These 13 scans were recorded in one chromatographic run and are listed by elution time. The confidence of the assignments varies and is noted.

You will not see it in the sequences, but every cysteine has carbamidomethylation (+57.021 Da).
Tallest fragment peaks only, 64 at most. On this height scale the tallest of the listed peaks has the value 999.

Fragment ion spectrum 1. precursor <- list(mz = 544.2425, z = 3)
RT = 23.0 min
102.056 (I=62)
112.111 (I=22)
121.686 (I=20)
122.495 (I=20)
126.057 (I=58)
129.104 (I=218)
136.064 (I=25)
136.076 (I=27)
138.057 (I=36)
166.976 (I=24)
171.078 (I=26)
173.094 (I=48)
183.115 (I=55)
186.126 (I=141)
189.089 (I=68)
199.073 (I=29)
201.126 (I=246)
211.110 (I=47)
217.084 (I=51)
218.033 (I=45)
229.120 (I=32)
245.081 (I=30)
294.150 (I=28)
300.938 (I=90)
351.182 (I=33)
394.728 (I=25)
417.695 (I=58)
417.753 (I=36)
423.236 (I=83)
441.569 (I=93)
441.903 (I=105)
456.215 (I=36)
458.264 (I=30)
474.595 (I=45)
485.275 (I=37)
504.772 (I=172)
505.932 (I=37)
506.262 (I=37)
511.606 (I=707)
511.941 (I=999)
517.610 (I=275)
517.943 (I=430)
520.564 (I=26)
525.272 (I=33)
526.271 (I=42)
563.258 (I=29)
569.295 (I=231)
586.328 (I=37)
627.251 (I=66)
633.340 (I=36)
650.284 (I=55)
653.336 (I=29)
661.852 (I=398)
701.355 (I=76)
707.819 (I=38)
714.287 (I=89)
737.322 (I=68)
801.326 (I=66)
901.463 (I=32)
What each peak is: {"imm E": 102.056, "y1-H2O": 129.104, "b3++": 173.094, "a2": 189.089, "b2-H2O": 199.073, "b2": 217.084, "y2": 294.150, "b6++": 351.182, "b4": 458.264, "y5-CH4SO": 563.258, "b5-NH3": 569.295, "b5": 586.328, "y5": 627.251, "y6-CH4SO": 650.284, "b6": 701.355, "y12++": 707.819, "y6": 714.287, "y7-CH4SO": 737.322, "y7": 801.326}
Leading candidate: SEKLQDESSDAM(ox)M(ox)K, probable
Mods: oxidation on M12 and oxidation on M13 | Calculated mass: 1629.6862 Da | Cleavages seen: 9 of 13

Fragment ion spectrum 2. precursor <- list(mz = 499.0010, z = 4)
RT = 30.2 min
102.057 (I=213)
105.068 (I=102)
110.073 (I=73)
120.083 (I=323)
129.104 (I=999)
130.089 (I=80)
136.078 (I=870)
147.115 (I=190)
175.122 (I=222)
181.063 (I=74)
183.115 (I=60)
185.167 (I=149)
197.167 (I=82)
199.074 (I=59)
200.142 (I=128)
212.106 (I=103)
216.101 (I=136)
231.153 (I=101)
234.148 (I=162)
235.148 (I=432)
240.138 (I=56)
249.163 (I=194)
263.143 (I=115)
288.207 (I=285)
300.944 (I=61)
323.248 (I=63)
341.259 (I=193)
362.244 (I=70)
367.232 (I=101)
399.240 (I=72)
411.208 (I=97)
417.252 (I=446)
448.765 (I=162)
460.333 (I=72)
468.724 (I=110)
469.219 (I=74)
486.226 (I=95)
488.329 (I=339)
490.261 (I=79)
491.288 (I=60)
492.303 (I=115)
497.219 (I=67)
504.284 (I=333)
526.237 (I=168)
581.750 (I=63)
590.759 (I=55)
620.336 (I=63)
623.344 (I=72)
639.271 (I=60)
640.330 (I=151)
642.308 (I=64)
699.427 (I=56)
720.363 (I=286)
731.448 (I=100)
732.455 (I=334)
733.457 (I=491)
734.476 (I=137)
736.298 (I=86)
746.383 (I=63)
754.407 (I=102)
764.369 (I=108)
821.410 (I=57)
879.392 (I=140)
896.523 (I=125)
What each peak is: {"imm E": 102.057, "imm F": 120.083, "y1-H2O": 129.104, "y1-NH3": 130.089, "y1": 147.115, "y2": 234.148, "b3-H2O": 323.248, "b3": 341.259, "y3": 362.244, "y7++": 411.208, "a4": 460.333, "y8++": 468.724, "b4": 488.329, "y4": 491.288, "y9++": 526.237, "y10-H2O++": 581.750, "y10++": 590.759, "y5": 620.336, "y11-NH3++": 639.271, "b6": 699.427, "y7": 821.410}
Leading candidate: KVIFPNNEDDSNEEKSK, confident
Mods: none | Calculated mass: 1991.9436 Da | Cleavages seen: 12 of 16

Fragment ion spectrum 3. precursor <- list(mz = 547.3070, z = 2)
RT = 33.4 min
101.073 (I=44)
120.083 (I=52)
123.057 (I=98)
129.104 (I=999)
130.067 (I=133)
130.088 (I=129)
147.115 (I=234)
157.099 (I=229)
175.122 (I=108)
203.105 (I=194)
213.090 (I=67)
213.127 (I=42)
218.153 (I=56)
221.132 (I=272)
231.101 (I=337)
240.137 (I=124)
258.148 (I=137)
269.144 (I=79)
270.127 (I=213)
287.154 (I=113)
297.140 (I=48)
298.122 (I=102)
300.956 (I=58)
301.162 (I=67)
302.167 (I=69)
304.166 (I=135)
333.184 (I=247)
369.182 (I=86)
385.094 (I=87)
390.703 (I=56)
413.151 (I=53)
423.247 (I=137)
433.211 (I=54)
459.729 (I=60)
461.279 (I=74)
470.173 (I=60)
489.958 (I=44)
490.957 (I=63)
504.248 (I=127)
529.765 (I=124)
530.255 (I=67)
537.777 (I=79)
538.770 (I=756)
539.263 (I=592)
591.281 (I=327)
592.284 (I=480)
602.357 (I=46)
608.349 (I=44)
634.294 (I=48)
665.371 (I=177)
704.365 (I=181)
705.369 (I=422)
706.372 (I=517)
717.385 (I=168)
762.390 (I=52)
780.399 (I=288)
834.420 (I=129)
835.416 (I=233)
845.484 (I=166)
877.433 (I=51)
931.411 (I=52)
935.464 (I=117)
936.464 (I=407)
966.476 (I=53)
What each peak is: {"imm F": 120.083, "y1-H2O": 129.104, "y1-NH3": 130.088, "y1": 147.115, "y2": 218.153, "a2": 221.132, "y8++": 423.247, "y6": 602.357, "y7": 717.385, "y8": 845.484}
Leading candidate: TFKDAEALAK, probable
Mods: none | Calculated mass: 1092.5815 Da | Cleavages seen: 5 of 9
Probable co-eluting peptide: GVTELSAEER, 2+, precursor 545.78. Ions: b2 157.099, y1 175.122, b3 258.148, y2 304.166, y3 433.211, y4 504.248, y5 591.281, y6 704.365

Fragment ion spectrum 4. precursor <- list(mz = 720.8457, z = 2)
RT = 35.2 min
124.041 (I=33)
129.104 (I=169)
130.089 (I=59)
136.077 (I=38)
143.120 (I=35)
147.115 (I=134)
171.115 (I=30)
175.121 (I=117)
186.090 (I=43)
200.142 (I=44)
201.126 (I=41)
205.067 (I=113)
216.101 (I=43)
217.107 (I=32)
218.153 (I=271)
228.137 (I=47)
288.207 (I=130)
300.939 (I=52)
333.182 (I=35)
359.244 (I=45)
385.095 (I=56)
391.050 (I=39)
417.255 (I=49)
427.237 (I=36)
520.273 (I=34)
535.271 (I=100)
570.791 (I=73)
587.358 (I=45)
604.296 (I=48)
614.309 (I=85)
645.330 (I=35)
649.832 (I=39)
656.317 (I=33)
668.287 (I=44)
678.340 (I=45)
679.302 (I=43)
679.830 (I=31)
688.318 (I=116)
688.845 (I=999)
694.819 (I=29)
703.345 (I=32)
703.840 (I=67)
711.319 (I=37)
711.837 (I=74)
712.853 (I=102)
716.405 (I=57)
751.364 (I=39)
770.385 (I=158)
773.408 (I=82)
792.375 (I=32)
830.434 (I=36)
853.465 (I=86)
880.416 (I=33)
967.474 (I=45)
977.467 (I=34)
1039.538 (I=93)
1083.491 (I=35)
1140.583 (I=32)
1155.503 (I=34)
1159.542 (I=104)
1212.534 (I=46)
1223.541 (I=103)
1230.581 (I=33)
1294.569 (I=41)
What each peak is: {"y1-H2O": 129.104, "y1-NH3": 130.089, "y1": 147.115, "y2-H2O": 200.142, "y2-NH3": 201.126, "y2": 218.153, "y3": 333.182, "y6": 668.287, "parent-CH4SO++": 688.845, "parent-H2O++": 711.837, "b7": 773.408, "b8": 830.434, "b9": 977.467, "b11-CH4SO": 1159.542, "b11": 1223.541, "b12-CH4SO": 1230.581, "b12": 1294.569}
Leading candidate: LRDMTGVGM(ox)MDAK, probable
Mods: oxidation on M9 | Calculated mass: 1439.6571 Da | Cleavages seen: 6 of 12

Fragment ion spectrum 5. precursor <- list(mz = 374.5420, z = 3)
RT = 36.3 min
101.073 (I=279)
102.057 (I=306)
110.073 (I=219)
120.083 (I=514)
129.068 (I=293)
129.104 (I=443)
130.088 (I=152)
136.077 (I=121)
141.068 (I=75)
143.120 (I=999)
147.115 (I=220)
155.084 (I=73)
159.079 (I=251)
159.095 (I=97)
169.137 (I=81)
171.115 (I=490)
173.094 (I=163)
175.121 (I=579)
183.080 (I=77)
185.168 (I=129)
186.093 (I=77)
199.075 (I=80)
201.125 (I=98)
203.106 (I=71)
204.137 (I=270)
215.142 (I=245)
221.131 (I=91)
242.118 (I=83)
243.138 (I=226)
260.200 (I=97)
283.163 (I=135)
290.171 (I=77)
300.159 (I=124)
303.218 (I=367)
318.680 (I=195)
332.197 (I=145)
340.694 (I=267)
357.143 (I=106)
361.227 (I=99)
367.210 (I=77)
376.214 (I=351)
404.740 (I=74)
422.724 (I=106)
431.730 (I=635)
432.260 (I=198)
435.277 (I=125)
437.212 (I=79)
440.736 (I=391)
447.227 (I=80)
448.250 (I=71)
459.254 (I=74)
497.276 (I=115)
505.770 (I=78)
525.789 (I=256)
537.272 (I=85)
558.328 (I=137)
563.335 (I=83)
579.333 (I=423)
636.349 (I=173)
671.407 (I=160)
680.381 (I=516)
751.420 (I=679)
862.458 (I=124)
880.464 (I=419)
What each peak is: {"a2": 101.073, "imm E": 102.057, "imm F": 120.083, "b2": 129.068, "int(GL-CO)": 143.120, "int(AT-H2O)": 155.084, "int(GL)": 171.115, "int(AT)": 173.094, "y1": 175.121, "int(LE-CO)": 215.142, "int(LE)": 243.138, "y4++": 290.171, "int(GLE)": 300.159, "y2": 303.218, "y5++": 340.694, "y6-H2O++": 367.210, "y6++": 376.214, "y7-H2O++": 431.730, "y3": 432.260, "y7++": 440.736, "y8++": 497.276, "y9++": 525.789, "y4": 579.333, "y5": 680.381, "y6": 751.420, "y7-H2O": 862.458, "y7": 880.464}
Leading candidate: AGLEATFEKR, confident
Mods: none | Calculated mass: 1120.5877 Da | Cleavages seen: 9 of 9

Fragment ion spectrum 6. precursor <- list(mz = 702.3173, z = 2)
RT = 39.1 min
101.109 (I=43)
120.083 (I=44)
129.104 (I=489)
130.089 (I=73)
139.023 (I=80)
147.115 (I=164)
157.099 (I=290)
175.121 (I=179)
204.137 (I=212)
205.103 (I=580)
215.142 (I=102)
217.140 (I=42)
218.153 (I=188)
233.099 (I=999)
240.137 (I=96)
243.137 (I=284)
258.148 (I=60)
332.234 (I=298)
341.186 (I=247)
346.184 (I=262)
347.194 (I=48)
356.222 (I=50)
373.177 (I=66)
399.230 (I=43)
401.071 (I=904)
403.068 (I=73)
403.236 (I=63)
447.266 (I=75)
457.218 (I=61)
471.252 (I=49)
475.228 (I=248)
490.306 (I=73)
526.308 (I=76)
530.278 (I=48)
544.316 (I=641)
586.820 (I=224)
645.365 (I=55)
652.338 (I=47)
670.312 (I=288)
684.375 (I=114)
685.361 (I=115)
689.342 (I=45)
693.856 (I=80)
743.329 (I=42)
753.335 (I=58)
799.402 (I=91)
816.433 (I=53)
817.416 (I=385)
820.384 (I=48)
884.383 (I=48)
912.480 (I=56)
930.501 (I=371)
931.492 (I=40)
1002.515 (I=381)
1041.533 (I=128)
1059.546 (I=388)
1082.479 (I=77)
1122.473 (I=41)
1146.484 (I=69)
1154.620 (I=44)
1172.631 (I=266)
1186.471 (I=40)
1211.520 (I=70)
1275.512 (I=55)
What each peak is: {"a1": 101.109, "imm F": 120.083, "y1-H2O": 129.104, "y1-NH3": 130.089, "y1": 147.115, "y2": 218.153, "b2-H2O": 240.137, "b2": 258.148, "y3": 347.194, "b3": 373.177, "parent-CH4SO++": 670.312, "y7-CH4SO": 689.342, "y7": 753.335, "y8-CH4SO": 820.384, "y8": 884.383, "y10-CH4SO": 1082.479, "b10-CH4SO": 1122.473, "y10": 1146.484, "b10": 1186.471, "y11-CH4SO": 1211.520, "y11": 1275.512}
Leading candidate: KEDFMGMM(ox)AEAK, possible; or KEDFMGM(ox)MAEAK, possible
These differ only in where the modification sits.

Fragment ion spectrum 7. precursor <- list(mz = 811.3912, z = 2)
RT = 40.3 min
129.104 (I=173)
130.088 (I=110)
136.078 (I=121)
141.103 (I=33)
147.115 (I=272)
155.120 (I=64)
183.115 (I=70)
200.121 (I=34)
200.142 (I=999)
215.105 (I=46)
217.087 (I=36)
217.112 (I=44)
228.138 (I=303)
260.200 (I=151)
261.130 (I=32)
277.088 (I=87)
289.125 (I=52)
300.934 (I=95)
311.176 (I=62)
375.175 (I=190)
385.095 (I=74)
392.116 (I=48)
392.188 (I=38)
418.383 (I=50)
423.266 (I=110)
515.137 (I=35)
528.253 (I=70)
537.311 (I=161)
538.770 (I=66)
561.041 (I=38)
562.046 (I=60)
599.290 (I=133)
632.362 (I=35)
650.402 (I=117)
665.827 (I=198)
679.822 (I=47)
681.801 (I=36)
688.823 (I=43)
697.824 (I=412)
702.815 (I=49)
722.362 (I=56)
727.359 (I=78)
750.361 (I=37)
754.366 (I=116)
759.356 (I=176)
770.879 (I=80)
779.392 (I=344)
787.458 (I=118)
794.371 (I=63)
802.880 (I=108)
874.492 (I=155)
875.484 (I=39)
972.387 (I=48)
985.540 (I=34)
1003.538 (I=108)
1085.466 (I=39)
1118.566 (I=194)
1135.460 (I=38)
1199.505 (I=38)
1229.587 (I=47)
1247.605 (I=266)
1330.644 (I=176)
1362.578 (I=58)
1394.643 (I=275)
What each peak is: {"y1-H2O": 129.104, "y1-NH3": 130.088, "imm Y": 136.078, "y1": 147.115, "a2": 200.142, "int(ES)": 217.087, "b2": 228.138, "y2": 260.200, "int(IM(ox))": 261.130, "int(M(ox)E)": 277.088, "b3-CH4SO": 311.176, "b3": 375.175, "int(M(ox)ED)": 392.116, "y3": 423.266, "y4": 537.311, "y5": 650.402, "y11-CH4SO++": 665.827, "b11++": 681.801, "y11-H2O++": 688.823, "y11++": 697.824, "y12++": 754.366, "parent-CH4SO++": 779.392, "y6": 787.458, "parent-NH3++": 802.880, "y7": 874.492, "b8": 972.387, "y8": 1003.538, "b9": 1085.466, "y9": 1118.566, "b10": 1199.505, "y10-H2O": 1229.587, "y10": 1247.605, "y11-CH4SO": 1330.644, "b11": 1362.578, "y11": 1394.643}
Leading candidate: NIM(ox)EDESHLNYLK, confident
Mods: oxidation on M3 | Calculated mass: 1620.7454 Da | Cleavages seen: 12 of 12

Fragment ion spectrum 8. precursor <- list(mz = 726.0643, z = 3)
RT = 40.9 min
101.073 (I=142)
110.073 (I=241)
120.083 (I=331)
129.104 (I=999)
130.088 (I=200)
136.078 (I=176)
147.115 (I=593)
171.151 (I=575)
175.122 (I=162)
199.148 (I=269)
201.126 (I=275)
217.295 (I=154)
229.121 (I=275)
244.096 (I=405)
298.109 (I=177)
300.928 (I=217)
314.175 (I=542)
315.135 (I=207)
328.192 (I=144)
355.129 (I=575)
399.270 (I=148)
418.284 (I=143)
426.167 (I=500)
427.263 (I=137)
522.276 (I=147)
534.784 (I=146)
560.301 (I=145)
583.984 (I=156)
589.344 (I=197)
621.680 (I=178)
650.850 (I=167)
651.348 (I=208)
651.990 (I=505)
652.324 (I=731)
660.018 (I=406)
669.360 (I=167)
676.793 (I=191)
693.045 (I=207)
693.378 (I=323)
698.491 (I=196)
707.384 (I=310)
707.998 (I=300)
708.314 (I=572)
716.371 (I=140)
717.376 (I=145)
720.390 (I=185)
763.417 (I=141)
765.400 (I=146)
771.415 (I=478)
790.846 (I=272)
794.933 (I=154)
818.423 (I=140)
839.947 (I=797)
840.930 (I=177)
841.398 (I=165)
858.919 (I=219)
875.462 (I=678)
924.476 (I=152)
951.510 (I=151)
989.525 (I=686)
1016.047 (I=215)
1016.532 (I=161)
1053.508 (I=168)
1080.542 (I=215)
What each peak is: {"imm Q": 101.073, "imm H": 110.073, "y1-H2O": 129.104, "y1-NH3": 130.088, "y1": 147.115, "a2": 171.151, "b2": 199.148, "b3": 314.175, "int(VDI)": 328.192, "b4": 427.263, "y10-NH3++": 534.784, "y6": 589.344, "y12++": 650.850, "y12++ 13C": 651.348, "y18+++": 660.018, "y19+++": 693.045, "y19+++ 13C": 693.378, "y13++": 707.384, "parent-NH3+++": 720.390, "b7": 763.417, "y14++": 771.415, "y15++": 839.947, "y16++": 875.462, "b18++": 951.510, "y18++": 989.525}
Leading candidate: VVDIAHQLSQRPQDLSGGQK, probable
Mods: none | Calculated mass: 2175.1396 Da | Cleavages seen: 11 of 19

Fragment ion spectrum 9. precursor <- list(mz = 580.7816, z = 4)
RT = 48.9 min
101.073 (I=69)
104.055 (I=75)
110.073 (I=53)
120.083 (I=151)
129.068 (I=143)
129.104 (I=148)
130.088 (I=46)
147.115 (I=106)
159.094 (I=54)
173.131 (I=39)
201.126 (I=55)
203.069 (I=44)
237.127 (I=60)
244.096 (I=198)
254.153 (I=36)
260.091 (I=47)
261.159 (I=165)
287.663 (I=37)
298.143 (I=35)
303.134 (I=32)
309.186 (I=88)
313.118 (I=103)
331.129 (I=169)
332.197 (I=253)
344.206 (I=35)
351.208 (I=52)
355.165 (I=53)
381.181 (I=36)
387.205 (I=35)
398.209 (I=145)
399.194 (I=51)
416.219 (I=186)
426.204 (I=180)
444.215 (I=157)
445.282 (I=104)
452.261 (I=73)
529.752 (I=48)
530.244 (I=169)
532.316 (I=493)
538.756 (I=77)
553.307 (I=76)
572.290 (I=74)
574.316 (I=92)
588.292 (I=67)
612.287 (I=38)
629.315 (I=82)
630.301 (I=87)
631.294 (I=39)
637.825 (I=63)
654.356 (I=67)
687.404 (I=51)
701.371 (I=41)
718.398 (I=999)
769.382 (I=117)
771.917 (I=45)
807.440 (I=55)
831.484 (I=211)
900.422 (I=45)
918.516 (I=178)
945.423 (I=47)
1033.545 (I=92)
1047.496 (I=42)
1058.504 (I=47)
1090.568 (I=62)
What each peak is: {"imm Q": 101.073, "imm M": 104.055, "imm H": 110.073, "imm F": 120.083, "y1-H2O": 129.104, "y1-NH3": 130.088, "y1": 147.115, "a3": 254.153, "y3": 351.208, "y4": 452.261, "b9++": 530.244, "y5": 553.307, "b11++": 629.315, "b6": 631.294, "y6": 654.356, "y7": 769.382}
Leading candidate: (pyro)-QGIHPDYHQVVFM(ox)DTTTGFK, probable
Mods: cyclisation to pyroglutamate on the N-terminus and oxidation on M13 | Calculated mass: 2319.0630 Da | Cleavages seen: 9 of 19
Probable co-eluting peptide: AGDSLWSIANK, 2+, precursor 581.31. Ions: b2 129.068, b3 244.096, y2 261.159, b4 331.129, y3 332.197, b5 444.215, y4 445.282, y5 532.316, b6 630.301, y6 718.398, y7 831.484, y8 918.516, y9 1033.545, y10 1090.568

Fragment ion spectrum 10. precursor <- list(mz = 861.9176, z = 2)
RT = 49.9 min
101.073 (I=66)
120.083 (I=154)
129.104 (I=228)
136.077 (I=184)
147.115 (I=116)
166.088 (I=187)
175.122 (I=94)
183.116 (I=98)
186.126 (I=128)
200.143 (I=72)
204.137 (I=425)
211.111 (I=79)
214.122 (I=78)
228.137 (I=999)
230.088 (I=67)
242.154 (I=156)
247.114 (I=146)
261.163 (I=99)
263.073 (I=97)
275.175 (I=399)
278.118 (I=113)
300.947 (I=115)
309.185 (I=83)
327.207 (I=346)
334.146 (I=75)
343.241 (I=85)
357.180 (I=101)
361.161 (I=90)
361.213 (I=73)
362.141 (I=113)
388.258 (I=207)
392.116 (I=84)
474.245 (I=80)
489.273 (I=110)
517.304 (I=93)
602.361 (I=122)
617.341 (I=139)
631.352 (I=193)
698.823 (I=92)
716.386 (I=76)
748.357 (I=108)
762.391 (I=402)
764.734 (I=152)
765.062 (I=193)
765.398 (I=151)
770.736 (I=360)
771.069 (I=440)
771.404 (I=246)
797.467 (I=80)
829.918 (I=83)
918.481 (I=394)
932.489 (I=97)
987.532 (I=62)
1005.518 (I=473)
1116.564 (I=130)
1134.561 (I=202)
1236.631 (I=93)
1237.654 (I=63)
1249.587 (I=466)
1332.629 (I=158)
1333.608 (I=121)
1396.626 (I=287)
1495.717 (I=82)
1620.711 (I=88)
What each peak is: {"y1-H2O": 129.104, "y1": 147.115, "y2-H2O": 186.126, "a2": 200.143, "y2": 204.137, "b2-NH3": 211.111, "int(NV)": 214.122, "b2": 228.137, "int(LAG)": 242.154, "int(VM(ox))": 247.114, "int(M(ox)D)": 263.073, "y3": 275.175, "b3": 327.207, "int(NEL)": 357.180, "int(NVM(ox))": 361.161, "int(VM(ox)D)": 362.141, "y4": 388.258, "int(M(ox)DE)": 392.116, "b4": 474.245, "y5": 517.304, "y6": 631.352, "y13++": 698.823, "y14++": 748.357, "y7": 762.391, "parent-CH4SO++": 829.918, "y9": 918.481, "y10": 1005.518, "y11": 1134.561, "y12": 1249.587, "y13-CH4SO": 1332.629, "y13": 1396.626}
Leading candidate: INVM(ox)DESGVMNELAGK, confident
Mods: oxidation on M4 | Calculated mass: 1721.7964 Da | Cleavages seen: 13 of 15

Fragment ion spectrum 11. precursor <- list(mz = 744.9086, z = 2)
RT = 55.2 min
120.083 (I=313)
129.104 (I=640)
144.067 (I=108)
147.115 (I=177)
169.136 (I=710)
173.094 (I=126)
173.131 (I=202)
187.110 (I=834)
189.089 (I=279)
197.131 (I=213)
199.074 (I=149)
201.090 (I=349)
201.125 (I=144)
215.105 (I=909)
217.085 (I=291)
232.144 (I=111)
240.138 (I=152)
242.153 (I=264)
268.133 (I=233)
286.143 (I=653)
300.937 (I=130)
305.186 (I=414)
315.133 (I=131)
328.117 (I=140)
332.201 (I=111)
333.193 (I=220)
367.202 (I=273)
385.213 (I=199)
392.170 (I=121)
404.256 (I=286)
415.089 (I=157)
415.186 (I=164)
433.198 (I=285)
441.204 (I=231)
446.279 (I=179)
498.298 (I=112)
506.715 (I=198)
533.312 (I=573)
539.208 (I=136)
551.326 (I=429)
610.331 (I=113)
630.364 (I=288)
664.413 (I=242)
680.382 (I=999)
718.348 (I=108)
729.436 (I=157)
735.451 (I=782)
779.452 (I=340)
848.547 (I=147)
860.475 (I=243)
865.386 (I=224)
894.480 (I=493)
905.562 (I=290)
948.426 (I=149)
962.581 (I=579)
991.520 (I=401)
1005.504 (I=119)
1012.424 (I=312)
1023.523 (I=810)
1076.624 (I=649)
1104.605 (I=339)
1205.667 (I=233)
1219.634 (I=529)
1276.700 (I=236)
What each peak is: {"y1-H2O": 129.104, "y1": 147.115, "y2-NH3": 187.110, "b3-H2O": 268.133, "b3": 286.143, "y4": 332.201, "b4-H2O": 367.202, "b4": 385.213, "b5": 498.298, "y7": 630.364, "y8": 729.436, "y9": 860.475, "y10": 991.520, "y11": 1104.605}
Leading candidate: SPTVIMMVGLQGAGK, confident
Mods: none | Calculated mass: 1487.7840 Da | Cleavages seen: 8 of 14
Probable co-eluting peptide: DVAENGGIALFVGTK, 2+, precursor 745.91. Ions: b2 215.105, y3 305.186, y4 404.256, b4 415.186, y5 551.326, y6 664.413, y7 735.451, y9 905.562, y10 962.581, y11 1076.624, y12 1205.667, y13 1276.700

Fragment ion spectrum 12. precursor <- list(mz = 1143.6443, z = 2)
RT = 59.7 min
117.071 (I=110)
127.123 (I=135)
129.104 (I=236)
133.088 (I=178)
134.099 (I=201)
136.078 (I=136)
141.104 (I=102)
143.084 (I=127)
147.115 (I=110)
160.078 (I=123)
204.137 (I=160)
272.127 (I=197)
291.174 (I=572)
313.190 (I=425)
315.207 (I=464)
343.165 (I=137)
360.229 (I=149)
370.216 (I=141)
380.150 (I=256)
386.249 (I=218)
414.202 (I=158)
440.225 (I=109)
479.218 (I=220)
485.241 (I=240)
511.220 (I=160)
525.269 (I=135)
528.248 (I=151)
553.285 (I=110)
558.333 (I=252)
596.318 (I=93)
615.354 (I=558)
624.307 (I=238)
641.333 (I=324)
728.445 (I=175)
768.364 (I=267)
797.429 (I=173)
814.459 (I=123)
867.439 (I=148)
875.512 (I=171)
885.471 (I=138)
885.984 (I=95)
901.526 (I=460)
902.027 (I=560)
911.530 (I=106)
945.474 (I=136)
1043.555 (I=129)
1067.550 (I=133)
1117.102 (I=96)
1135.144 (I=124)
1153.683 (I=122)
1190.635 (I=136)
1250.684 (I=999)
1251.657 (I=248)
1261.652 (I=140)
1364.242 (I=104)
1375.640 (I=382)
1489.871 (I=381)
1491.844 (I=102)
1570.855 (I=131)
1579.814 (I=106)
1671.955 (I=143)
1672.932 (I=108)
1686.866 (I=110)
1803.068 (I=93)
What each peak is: {"y1-H2O": 129.104, "y1": 147.115, "y2": 204.137, "int(PSK)": 313.190, "y4": 360.229, "b4": 370.216, "int(GLQD)": 414.202, "b5": 485.241, "y6": 558.333, "y7": 615.354, "b13-NH3++": 641.333, "y8": 728.445, "b8": 797.429, "y9": 875.512, "y18++": 901.526, "y18++ 13C": 902.027, "y15": 1489.871}
Leading candidate: AGLQDPSKPLGSFLFLGPTGVGK, probable
Mods: none | Calculated mass: 2285.2420 Da | Cleavages seen: 10 of 22

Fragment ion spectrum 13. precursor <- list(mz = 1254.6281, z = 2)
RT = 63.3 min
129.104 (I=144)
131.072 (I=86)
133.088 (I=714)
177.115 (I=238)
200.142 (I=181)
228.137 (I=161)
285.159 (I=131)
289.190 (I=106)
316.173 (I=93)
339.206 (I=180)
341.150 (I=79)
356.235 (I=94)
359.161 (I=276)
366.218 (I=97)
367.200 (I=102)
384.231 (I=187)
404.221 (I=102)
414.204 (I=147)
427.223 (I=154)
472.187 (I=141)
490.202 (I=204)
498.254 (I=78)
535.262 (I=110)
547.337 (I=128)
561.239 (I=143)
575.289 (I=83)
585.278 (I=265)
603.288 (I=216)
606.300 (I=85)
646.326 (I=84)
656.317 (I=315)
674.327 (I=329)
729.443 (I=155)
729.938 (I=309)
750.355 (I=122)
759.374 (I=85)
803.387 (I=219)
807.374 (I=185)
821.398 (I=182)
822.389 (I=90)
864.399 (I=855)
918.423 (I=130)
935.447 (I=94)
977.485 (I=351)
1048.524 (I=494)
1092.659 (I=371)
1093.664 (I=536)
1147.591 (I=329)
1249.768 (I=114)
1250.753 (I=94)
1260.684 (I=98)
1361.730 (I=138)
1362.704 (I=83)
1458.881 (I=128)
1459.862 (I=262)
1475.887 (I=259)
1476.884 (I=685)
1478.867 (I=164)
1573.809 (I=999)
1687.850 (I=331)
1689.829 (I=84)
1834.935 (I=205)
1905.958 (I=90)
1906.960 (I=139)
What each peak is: {"y1-H2O": 129.104, "y2-H2O": 200.142, "int(LGG)": 228.137, "int(LGGG)": 285.159, "y3": 289.190, "int(AML)": 316.173, "b4-H2O": 341.150, "b4": 359.161, "y4": 404.221, "int(PDTI)": 427.223, "b5": 490.202, "y5": 535.262, "a6": 575.289, "b6-H2O": 585.278, "b6": 603.288, "y6": 606.300, "b7-H2O": 656.317, "b7": 674.327, "y8": 750.355, "b8-H2O": 803.387, "y9": 807.374, "b8": 821.398, "y10": 864.399, "b9-NH3": 918.423, "b9": 935.447, "y11": 977.485, "y12": 1048.524, "y13": 1147.591, "y14": 1260.684, "y15": 1361.730, "y17": 1573.809, "y18": 1687.850, "y19": 1834.935, "y20": 1905.958, "y20 13C": 1906.960}
Leading candidate: GTEAMLAFNPDTIVALGGGSAMDAAK, confident
Mods: none | Calculated mass: 2507.2036 Da | Cleavages seen: 18 of 25

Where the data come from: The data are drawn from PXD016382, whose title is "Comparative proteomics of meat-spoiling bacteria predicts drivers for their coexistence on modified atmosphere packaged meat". Sample details: material: bacterial cells; medium: meat simulation medium; time: exponential growth phase. The protein sample was treated with trypsin for digestion. Acquisition details: instrument Q Exactive HF-X, fragmentation HCD.